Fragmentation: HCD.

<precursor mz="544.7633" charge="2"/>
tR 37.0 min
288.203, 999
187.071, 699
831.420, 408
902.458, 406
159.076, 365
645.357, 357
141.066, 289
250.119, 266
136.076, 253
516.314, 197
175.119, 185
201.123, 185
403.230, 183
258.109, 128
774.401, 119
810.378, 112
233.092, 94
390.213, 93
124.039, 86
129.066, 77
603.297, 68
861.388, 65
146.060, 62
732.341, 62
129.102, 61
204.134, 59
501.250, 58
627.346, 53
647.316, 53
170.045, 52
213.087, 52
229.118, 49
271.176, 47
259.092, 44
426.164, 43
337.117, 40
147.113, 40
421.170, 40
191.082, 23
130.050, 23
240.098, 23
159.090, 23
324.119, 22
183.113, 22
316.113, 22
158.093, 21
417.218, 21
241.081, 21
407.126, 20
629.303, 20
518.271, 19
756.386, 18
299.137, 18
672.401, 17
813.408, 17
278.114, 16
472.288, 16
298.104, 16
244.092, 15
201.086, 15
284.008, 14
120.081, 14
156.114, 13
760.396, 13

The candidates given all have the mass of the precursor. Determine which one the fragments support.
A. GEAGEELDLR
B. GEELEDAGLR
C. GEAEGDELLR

Candidate A.

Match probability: 99%
Fragment ions: 175.119: y(1) +R; 288.203: y(2) +L; 403.230: y(3) +D; 516.314: y(4) +L; 645.357: y(5) +E; 774.401: y(6) +E; 831.420: y(7) +G; 902.458: y(8) +A; 187.071: b(2) +GE; 258.109: b(3) +A; 158.093: y(1)-NH3; 271.176: y(2)-NH3; 627.346: y(5)-H2O; 756.386: y(6)-H2O; 813.408: y(7)-H2O; 240.098: b(3)-H2O; 426.164: b(5)-H2O; 159.076: a(2); 129.066: int(AG); 201.086: int(EA); 201.123: int(LD-CO); 229.118: int(LD); 241.081: int(EE-H2O); 259.092: int(EE); 298.104: int(GEE-H2O); 316.113: int(GEE)